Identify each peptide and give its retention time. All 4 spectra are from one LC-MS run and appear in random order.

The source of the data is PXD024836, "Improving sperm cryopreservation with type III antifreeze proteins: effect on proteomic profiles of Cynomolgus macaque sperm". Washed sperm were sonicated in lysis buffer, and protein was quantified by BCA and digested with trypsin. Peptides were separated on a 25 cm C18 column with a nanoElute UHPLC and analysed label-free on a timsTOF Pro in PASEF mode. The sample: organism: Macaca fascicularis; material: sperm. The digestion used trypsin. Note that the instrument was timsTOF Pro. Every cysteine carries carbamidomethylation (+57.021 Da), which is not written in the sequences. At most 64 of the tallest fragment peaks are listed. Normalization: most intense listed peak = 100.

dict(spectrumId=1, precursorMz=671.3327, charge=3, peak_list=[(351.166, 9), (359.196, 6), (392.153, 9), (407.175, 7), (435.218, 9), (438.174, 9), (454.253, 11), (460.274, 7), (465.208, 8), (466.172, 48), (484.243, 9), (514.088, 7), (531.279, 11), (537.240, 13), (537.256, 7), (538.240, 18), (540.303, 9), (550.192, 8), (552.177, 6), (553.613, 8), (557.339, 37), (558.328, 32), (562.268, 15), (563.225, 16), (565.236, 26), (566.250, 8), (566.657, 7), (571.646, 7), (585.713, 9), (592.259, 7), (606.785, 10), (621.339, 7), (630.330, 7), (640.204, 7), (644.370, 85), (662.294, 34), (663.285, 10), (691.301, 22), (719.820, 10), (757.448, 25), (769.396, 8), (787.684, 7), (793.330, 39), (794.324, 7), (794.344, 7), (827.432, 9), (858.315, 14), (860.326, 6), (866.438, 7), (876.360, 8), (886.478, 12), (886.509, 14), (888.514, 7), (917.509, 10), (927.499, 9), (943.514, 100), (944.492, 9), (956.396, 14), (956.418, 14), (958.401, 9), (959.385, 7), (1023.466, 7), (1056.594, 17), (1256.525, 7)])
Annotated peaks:
557.339	y5
644.370	y6
757.448	y7
943.514	y9
1056.594	y10
466.172	b4
565.236	b5
662.294	b6
793.330	b7
956.396	b8
540.303	y5-NH3
438.174	a4
562.268	int. PMYIG
Suggested sequence: CTGFVPMYIGEISPTALR [0.99]
tR = 72.0 min

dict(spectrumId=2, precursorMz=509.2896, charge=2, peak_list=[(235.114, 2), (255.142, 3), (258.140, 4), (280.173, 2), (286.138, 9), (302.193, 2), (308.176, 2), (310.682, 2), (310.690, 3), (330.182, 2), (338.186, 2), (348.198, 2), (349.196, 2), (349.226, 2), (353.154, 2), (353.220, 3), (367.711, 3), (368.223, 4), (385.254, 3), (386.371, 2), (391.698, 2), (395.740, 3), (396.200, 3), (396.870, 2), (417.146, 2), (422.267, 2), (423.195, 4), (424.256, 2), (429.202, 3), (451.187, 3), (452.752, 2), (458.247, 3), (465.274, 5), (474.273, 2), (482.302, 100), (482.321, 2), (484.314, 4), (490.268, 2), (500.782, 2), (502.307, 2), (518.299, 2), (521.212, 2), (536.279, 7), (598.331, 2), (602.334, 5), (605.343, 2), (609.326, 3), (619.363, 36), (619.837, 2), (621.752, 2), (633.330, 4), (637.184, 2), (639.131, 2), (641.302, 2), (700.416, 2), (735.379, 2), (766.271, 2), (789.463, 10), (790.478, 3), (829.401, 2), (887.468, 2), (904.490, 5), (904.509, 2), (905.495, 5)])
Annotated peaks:
385.254	y3
482.302	y4
619.363	y5
789.463	y7
904.509	y8
452.752	y8++
286.138	b3
536.279	b5
633.330	b6
255.142	y2-NH3
368.223	y3-NH3
465.274	y4-NH3
602.334	y5-NH3
887.468	y8-NH3
258.140	a3
500.782	parent-NH3++
348.198	int. LHP
423.195	int. DGLH
Suggested sequence: LDGLHPLPR [0.99]
tR = 49.4 min

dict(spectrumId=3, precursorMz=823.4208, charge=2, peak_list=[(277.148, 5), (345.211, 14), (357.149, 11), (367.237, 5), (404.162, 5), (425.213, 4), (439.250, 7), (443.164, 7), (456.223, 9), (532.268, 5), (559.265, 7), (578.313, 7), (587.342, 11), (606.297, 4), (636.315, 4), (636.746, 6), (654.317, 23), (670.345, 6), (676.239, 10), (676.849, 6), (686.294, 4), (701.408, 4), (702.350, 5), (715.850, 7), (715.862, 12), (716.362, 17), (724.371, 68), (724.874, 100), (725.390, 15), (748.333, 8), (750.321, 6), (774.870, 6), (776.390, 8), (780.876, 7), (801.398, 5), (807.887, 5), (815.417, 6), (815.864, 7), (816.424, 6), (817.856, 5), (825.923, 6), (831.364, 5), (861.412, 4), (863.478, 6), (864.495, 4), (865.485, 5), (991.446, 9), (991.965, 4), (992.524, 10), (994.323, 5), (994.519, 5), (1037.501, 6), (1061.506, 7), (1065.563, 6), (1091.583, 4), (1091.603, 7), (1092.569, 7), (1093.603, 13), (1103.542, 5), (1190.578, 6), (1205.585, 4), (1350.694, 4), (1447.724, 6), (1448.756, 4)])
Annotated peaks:
345.211	y3
587.342	y5
863.478	y7
992.524	y8
1091.603	y9
1350.694	y11
1447.724	y12
724.371	y12++
654.317	b6
1205.585	y10-NH3
715.862	y12-NH3++
636.315	b6-H2O
456.223	int. PQMV
748.333	int. PQMVEY
716.362	y12-NH3++ iso1
724.874	y12++ iso1
Suggested sequence: PTPQMVEYIELTPK [0.99]
tR = 53.0 min

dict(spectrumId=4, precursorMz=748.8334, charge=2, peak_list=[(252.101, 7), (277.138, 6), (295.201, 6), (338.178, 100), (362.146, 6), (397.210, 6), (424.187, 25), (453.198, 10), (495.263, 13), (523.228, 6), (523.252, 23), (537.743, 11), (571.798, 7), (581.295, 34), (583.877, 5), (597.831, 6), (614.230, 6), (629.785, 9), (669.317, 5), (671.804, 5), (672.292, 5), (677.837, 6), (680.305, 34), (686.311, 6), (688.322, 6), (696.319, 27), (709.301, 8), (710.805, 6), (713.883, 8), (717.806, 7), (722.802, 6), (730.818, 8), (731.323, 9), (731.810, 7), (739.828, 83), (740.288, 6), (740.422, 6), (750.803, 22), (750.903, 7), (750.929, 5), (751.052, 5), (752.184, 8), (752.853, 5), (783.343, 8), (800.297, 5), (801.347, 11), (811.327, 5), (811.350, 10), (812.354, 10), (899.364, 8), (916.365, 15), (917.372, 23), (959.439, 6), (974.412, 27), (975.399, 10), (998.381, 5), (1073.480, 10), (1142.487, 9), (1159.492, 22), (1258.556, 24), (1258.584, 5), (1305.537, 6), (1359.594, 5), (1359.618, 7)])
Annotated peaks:
338.178	y2
453.198	y3
581.295	y4
696.319	y5
811.350	y6
974.412	y7
1073.480	y8
1258.556	y10
629.785	y10++
1359.618	y11
680.305	y11++
424.187	b4
523.252	b5
686.311	b6
801.347	b7
916.365	b8
1159.492	b10
671.804	y11-NH3++
783.343	b7-H2O
899.364	b8-NH3
1142.487	b10-NH3
1305.537	b11-NH3
495.263	a5
739.828	parent-H2O++
812.354	y6 iso1
Suggested sequence: HTGQVYDDKDYR [0.99]
tR = 6.2 min